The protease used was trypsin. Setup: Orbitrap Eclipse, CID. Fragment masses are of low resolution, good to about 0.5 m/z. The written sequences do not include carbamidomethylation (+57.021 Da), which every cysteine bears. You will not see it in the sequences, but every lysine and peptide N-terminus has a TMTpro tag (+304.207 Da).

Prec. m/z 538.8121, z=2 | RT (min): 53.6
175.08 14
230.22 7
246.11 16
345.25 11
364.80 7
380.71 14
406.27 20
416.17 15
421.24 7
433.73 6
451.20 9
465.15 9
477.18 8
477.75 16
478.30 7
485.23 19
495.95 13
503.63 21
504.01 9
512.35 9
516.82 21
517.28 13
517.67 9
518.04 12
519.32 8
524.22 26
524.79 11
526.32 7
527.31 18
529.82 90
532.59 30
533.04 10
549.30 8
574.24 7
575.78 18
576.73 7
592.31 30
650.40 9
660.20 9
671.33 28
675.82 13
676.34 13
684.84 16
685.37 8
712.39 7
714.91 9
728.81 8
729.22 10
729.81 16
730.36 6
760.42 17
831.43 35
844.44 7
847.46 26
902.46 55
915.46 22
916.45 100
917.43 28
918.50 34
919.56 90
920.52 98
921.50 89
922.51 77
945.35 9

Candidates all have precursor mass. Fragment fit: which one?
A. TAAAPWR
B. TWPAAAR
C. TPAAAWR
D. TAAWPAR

TWPAAAR, listed as B. b and y ions that find a matching peak: 5 for A, 9 for B, 6 for C and 7 for D.

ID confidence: 99%
Peaks accounted for:
| m/z | ion |
|---|---|
| 175.08 | y1+ |
| 246.11 | y2+ |
| 406.27 | b1+ |
| 485.23 | y5+ |
| 529.82 | precursor-H2O++ |
| 574.24 | b2-H2O+ |
| 592.31 | b2+ |
| 671.33 | y6+ or b3-H2O+ |
| 760.42 | b4+ |
| 831.43 | b5+ |
| 902.46 | b6+ |